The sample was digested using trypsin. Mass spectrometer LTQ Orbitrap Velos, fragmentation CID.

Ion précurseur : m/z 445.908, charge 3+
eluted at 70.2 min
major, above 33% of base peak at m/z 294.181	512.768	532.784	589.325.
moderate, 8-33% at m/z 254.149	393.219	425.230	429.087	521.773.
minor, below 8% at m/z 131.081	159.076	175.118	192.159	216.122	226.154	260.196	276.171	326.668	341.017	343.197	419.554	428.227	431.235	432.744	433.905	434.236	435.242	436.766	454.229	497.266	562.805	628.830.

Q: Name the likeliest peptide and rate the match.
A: GTLAEVLDKDFK
P(correct): 99%

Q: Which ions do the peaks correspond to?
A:
| m/z | ion |
|---|---|
| 294.181 | y2 |
| 326.668 | y5^2 |
| 432.744 | y7^2 |
| 497.266 | y8^2 |
| 532.784 | y9^2 |
| 589.325 | y10^2 |
| 393.219 | y10^3 |
| 159.076 | b2 |
| 343.197 | b4 |
| 521.773 | b10^2 |
| 276.171 | y2-H2O |
| 254.149 | b3-H2O |
| 454.229 | b5-H2O |
| 512.768 | b10-H2O^2 |
| 131.081 | a2 |